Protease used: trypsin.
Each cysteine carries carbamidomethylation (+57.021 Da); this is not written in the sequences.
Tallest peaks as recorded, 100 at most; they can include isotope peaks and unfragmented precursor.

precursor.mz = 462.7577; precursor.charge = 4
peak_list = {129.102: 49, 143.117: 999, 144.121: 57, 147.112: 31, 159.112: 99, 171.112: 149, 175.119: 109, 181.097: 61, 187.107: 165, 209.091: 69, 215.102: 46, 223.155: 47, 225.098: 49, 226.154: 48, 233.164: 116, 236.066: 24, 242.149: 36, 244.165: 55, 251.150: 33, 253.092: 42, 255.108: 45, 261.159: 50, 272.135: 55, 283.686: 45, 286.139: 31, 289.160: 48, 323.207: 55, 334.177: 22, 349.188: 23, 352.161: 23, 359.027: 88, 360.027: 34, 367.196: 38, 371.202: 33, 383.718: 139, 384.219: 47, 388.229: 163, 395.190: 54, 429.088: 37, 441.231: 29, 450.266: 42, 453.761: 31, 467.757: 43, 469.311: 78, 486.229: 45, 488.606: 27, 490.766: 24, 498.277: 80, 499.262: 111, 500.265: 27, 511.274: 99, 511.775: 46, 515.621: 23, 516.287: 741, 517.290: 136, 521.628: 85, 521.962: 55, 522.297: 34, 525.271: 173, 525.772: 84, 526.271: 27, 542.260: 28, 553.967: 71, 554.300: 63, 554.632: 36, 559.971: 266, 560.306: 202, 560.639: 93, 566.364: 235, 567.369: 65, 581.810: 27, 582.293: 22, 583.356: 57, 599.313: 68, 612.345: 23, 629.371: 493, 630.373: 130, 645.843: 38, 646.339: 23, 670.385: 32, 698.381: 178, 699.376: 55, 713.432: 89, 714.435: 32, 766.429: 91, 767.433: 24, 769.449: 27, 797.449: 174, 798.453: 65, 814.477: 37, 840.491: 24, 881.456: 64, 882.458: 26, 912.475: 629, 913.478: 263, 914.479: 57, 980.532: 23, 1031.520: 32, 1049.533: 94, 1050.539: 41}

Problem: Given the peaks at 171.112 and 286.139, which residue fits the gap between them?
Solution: Gap 115.027: aspartate (D), residue mass 115.027.

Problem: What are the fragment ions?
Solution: 175.119 = y1 | 289.160 = y2 | 388.229 = y3 | 516.287 = y4 | 629.371 = y5 | 766.429 = y6 | 383.718 = y6^2 | 881.456 = y7 | 441.231 = y7^2 | 980.532 = y8 | 490.766 = y8^2 | 450.266 = y11^3 | 488.606 = y12^3 | 521.628 = y13^3 | 559.971 = y14^3 | 171.112 = b2 | 286.139 = b3 | 272.135 = y2-NH3 | 371.202 = y3-NH3 | 498.277 = y4-H2O | 499.262 = y4-NH3 | 612.345 = y5-NH3 | 367.196 = b4-H2O | 143.117 = a2 | 187.107 = internal DV-CO | 215.102 = internal DV | 223.155 = internal HI-CO | 225.098 = internal DH-CO | 242.149 = internal IQ | 251.150 = internal HI | 253.092 = internal DH | 352.161 = internal VDH | 486.229 = internal DVDR | 144.121 = a2+i | 384.219 = y6^2+i | 500.265 = y4-NH3+i | 517.290 = y4+i | 521.962 = y13^3+i | 522.297 = y13^3+2i | 560.306 = y14^3+i | 560.639 = y14^3+2i | 630.373 = y5+i | 767.433 = y6+i | 882.458 = y7+i

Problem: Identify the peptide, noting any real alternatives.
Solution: GLDVDRLVVDHIQVNR
Confidence in the match: secure
Runners-up: -

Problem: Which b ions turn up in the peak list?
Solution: b2 and b3.

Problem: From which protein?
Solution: Large ribosomal subunit protein uL22 (RpL17, Q1HR65, Aedes aegypti), residues 106 to 121.

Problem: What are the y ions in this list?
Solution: y1, y2, y3, y4, y5, y6, y7, y8, y11, y12, y13 and y14.

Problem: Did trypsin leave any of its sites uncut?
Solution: The chain stayed uncut after R6, which makes 1.